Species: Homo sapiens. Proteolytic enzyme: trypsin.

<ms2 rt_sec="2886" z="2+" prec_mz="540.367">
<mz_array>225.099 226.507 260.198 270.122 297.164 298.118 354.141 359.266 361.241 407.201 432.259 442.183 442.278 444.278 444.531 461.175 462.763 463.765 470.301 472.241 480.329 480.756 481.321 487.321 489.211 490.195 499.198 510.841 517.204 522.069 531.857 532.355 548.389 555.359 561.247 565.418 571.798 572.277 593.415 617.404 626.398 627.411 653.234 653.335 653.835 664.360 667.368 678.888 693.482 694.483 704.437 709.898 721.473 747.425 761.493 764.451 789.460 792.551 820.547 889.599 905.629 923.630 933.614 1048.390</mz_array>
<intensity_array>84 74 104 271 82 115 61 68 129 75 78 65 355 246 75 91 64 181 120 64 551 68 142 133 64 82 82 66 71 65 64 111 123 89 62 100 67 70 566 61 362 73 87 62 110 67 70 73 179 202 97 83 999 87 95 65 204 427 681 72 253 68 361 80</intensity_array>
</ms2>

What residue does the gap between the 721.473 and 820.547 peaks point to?
Observed 99.074, residue mass 99.068, matched to valine (V).

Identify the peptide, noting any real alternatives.
RPLLLQVLK
Estimated probability: 99%

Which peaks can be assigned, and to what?
260.198	y2
359.266	y3
487.321	y4
923.630	y8
480.329	b4
593.415	b5
721.473	b6
361.241	b6 2+
820.547	b7
470.301	y4-NH3
565.418	a5
693.482	a6
792.551	a7
531.857	parent-NH3 2+